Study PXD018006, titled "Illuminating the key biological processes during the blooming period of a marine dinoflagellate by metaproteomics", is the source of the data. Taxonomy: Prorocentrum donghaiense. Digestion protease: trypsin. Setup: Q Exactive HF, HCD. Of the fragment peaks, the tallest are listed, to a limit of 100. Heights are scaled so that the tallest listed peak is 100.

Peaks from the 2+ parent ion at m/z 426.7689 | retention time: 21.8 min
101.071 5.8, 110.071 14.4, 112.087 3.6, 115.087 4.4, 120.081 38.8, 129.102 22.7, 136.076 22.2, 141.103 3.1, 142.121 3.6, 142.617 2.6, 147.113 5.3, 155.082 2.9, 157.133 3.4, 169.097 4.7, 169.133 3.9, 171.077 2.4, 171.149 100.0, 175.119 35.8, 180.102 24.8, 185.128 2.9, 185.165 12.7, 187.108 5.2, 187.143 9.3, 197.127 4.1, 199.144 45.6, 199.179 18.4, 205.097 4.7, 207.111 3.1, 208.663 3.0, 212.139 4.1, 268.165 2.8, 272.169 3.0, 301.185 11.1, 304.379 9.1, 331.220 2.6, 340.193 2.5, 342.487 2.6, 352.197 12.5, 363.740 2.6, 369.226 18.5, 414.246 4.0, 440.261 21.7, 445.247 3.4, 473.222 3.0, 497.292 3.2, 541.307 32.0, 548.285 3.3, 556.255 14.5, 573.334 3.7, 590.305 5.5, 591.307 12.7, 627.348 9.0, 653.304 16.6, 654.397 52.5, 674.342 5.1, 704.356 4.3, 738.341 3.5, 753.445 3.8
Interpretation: VVLTAPPR
How sure: 0.99
Alternatives: n/a
Chemical formula: C39H69N11O10
Monoisotopic mass: 851.5229 Da
Precursor mass error: +0.4 ppm
Cleavages seen: 6 of 7
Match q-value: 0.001
Order not fixed by the main ion series: none
Peak labels: 112.087 = imm. R-NH3, 141.103 = internal AP-CO, 169.097 = internal AP, 171.149 = a2, 175.119 = y1, 199.144 = b2, 272.169 = y2, 352.197 = y3-NH3, 369.226 = y3, 440.261 = y4, 541.307 = y5, 654.397 = y6